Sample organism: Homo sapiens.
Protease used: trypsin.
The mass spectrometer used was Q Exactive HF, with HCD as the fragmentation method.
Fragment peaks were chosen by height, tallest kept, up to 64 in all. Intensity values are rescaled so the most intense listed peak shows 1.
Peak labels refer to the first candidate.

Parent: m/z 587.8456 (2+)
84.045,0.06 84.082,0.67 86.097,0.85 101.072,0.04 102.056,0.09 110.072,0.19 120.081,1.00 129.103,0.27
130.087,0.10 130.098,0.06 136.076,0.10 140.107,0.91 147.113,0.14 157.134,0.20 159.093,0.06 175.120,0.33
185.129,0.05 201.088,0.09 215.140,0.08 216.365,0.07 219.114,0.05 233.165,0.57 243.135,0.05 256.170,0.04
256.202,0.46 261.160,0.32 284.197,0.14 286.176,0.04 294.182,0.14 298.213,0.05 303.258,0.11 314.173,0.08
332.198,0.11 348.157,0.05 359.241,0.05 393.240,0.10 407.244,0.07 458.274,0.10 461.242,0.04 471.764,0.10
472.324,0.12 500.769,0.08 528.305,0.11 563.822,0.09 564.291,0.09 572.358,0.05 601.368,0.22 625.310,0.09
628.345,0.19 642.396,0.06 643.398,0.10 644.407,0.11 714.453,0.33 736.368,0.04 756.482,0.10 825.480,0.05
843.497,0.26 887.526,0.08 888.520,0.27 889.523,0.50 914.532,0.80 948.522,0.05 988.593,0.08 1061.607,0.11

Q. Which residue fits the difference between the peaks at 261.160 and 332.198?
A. The gap equals 71.038 and corresponds to alanine (A), which has a residue mass of 71.037.

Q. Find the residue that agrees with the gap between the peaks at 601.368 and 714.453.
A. The interval measures 113.085 and matches leucine or isoleucine (L/I), residue mass 113.084.

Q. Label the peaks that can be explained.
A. E-H2O immonium at 84.045 | L/I immonium at 86.097 | E immonium at 102.056 | F immonium at 120.081 | y1 at 175.120 | internal-AE at 201.088 | internal-EL-CO at 215.140 | internal-FA at 219.114 | a2 at 233.165 | internal-EL at 243.135 | b2 at 261.160 | internal-IK[Propionyl] at 298.213 | internal-AEL at 314.173 | b3 at 332.198 | internal-FAE at 348.157 | y2 at 359.241 | b4 at 461.242 | y3 at 472.324 | y4 at 601.368 | y5 at 714.453 | y6-H2O at 825.480 | y6 at 843.497 | y7 at 914.532 | y8 at 1061.607

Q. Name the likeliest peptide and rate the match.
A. LFAELEIK[Propionyl]R [strong]